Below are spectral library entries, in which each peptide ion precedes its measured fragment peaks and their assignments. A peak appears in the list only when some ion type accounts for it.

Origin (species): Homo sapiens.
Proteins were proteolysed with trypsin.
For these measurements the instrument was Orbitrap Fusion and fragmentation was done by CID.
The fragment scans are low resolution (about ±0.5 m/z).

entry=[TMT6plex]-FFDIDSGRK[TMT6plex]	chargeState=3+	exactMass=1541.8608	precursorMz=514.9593
M/Z | norm. int. | annotation
338.80 | 100 | y4++
452.86 | 71 | y6++
639.33 | 37 | b3
867.43 | 31 | b5
509.04 | 12 | parent-H2O+++
640.33 | 10 | b3 M+1
376.27 | 10 | y1
868.42 | 9 | b5 M+1
497.22 | 2 | b7-H2O++
752.44 | 2 | b4
END
Certainty: 99%

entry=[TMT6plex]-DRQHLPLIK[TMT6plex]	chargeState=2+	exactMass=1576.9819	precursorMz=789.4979
M/Z | norm. int. | annotation
699.43 | 100 | y4
780.63 | 88 | parent-H2O++
617.38 | 83 | y8++
879.42 | 51 | b5
1202.67 | 40 | b8
376.17 | 30 | y1
489.26 | 16 | y2
748.33 | 15 | b4-H2O
812.47 | 14 | y5
1089.52 | 14 | b7
1077.63 | 12 | y7
501.20 | 10 | b2
862.43 | 10 | b5-NH3
949.58 | 10 | y6
880.45 | 9 | b5 M+1
END
Certainty: 99%